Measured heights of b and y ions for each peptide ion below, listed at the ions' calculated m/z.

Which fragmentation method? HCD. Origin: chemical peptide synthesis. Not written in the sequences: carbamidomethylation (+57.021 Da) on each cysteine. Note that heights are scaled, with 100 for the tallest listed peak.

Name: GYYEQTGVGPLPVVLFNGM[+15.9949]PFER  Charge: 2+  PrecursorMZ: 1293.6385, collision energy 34
175.119 100 y1
221.092 28 b2
304.162 21 y2
384.155 52 b3
513.198 22 b4
548.283 92 y4
752.340 32 y6
866.383 28 y7
898.394 17 b8
1013.451 29 y8
1126.535 29 y9
1225.603 17 y10
1421.725 39 y12
1631.861 15 y14
1688.883 24 y15

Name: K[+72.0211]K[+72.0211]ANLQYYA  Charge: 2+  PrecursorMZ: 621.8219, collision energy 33
253.118 89 y2
293.663 5 b4(2+)
350.205 36 b5(2+)
401.239 39 b2
414.235 3 b6(2+)
416.182 3 y3
472.277 27 b3
495.766 8 b7(2+)
544.240 2 y4
586.320 100 b4
699.404 72 b5
827.462 68 b6
990.525 20 b7

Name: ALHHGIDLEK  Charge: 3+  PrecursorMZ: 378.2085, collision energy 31
147.113 100 y1
185.128 41 b2
258.638 30 b5(2+)
276.155 37 y2
315.180 23 b6(2+)
322.187 24 b3
337.690 6 y6(2+)
372.693 50 b7(2+)
389.239 57 y3
406.219 54 y7(2+)
429.235 8 b8(2+)
459.246 17 b4
474.749 95 y8(2+)
493.756 3 b9(2+)
504.266 92 y4
516.268 15 b5
617.350 3 y5
629.352 11 b6
674.372 59 y6
744.379 37 b7
811.431 89 y7
857.463 14 b8

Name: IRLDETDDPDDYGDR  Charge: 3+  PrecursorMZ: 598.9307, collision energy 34
175.119 31 y1
270.192 12 b2
347.167 33 y3
383.277 3 b3
419.172 55 y7(2+)
476.686 4 y8(2+)
498.303 34 b4
510.231 66 y4
625.258 55 y5
627.346 41 b5
728.394 13 b6
740.285 64 y6
837.337 72 y7
843.421 47 b7
952.364 9 y8
958.448 100 b8
1067.391 3 y9
1285.554 3 b11

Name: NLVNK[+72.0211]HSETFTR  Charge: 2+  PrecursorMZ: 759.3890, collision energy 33
175.119 12 y1
228.134 59 b2
276.167 4 y2
327.203 28 b3
423.235 7 y3
439.212 10 y7(2+)
441.246 5 b4
524.283 17 y4
539.270 11 y8(2+)
596.291 22 y9(2+)
641.362 11 b5
645.826 31 y10(2+)
653.325 12 y5
702.367 8 y11(2+)
740.357 64 y6
778.421 5 b6
865.453 2 b7
877.416 88 y7
994.495 1 b8
1077.532 35 y8
1095.543 1 b9
1191.575 100 y9
1290.644 43 y10
1343.659 1 b11
1403.728 1 y11

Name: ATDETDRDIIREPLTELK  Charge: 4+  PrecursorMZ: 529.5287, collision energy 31
147.113 40 y1
173.092 27 b2
260.197 39 y2
389.239 4 y3
395.172 3 b7(2+)
417.162 1 b4
452.686 1 b8(2+)
509.228 2 b9(2+)
533.302 2 y13(3+)
566.984 6 y14(3+)
576.292 8 b15(3+)
606.372 7 y10(2+)
609.999 15 y15(3+)
619.306 1 b16(3+)
648.341 100 y16(3+)
682.023 41 y17(3+)
700.424 3 y6
708.342 4 b12(2+)
741.936 4 y12(2+)
914.494 2 y15(2+)
1130.532 1 b10

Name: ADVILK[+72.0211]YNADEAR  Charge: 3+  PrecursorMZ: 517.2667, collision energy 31
175.119 100 y1
187.071 7 b2
246.156 6 y2
286.140 8 b3
338.156 2 y6(2+)
356.716 1 b6(2+)
375.199 8 y3
399.224 3 b4
490.226 5 y4
495.269 1 b8(2+)
512.308 2 b5
519.746 1 y8(2+)
561.263 6 y5
576.288 3 y9(2+)
675.306 3 y6
838.369 11 y7
875.487 1 b7
989.530 1 b8
1038.485 3 y8

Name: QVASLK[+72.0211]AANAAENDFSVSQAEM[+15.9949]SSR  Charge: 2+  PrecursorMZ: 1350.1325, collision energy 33
175.119 37 y1
228.134 39 b2
262.151 19 y2
299.171 28 b3
349.183 32 y3
386.203 24 b4
496.218 24 y4
499.287 52 b5
625.261 34 y5
696.298 51 y6
699.404 35 b6
770.441 22 b7
841.478 14 b8
911.389 100 y8
1010.457 16 y9
1026.558 21 b10
1097.489 39 y10
1244.558 34 y11
1473.627 25 y13
1602.670 29 y14
1673.707 49 y15
1744.744 22 y16
1929.824 23 y18